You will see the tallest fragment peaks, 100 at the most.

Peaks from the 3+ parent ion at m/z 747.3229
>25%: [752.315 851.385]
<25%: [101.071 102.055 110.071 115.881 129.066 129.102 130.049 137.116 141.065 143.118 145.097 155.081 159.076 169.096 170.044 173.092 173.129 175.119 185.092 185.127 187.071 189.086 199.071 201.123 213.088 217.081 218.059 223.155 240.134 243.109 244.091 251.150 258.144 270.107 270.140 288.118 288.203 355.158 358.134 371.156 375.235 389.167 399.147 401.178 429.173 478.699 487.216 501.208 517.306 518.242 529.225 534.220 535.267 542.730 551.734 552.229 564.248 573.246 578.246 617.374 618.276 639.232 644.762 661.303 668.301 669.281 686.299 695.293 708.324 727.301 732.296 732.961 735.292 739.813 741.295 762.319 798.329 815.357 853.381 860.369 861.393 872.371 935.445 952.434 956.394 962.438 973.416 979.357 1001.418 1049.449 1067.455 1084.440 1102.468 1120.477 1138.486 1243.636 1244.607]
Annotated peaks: 175.119 (y1), 288.203 (y2), 375.235 (y3), 535.267 (y4), 695.293 (y5), 752.315 (y6), 851.385 (y7), 952.434 (y8), 1067.455 (y9), 1138.486 (y10), 129.066 (b2), 243.109 (b3), 429.173 (b4), 686.299 (b6), 815.357 (b7), 872.371 (b8), 1001.418 (b9), 501.208 (b9 2+), 1102.468 (b10), 551.734 (b10 2+), 644.762 (b12 2+), 518.242 (y4-NH3), 735.292 (y6-NH3), 1049.449 (y9-H2O), 1120.477 (y10-H2O), 668.301 (b6-H2O), 669.281 (b6-NH3), 798.329 (b7-NH3), 1084.440 (b10-H2O), 542.730 (b10-H2O 2+), 578.246 (b11-H2O 2+), 101.071 (a2), 401.178 (a4), 973.416 (a9), 145.097 (internal TA-CO), 155.081 (internal TA-H2O), 159.076 (internal EG-CO), 173.092 (internal TA), 173.129 (internal TV-CO), 187.071 (internal EG), 189.086 (internal DT-CO), 199.071 (internal DT-H2O), 201.123 (internal TV), 217.081 (internal DT), 218.059 (internal GC[Carbamidomethyl]), 240.134 (internal KE-H2O), 258.144 (internal KE), 270.107 (internal GET-H2O), 288.118 (internal GET), 358.134 (internal GNE[Carbamidomethyl]), 389.167 (internal TADT), 102.055 (imm(E))
ID: AGNE[Carbamidomethyl]KEEGETADTVGC[Carbamidomethyl]C[Carbamidomethyl]SLR [75%] or AGNEKE[Carbamidomethyl]EGETADTVGC[Carbamidomethyl]C[Carbamidomethyl]SLR [5%]

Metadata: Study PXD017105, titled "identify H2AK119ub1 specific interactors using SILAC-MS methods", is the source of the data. Taxonomy: Homo sapiens. Experimental condition: strain: HEK293T; material: nuclear extract pull-down; extract: mononucleosome pull-down, in-gel digest; bait: H2AK119ub1 mononucleosome and unmodified H2A mononucleosome mixed. Protein digestion was performed with trypsin. MS instrument: Q Exactive | fragmentation: HCD.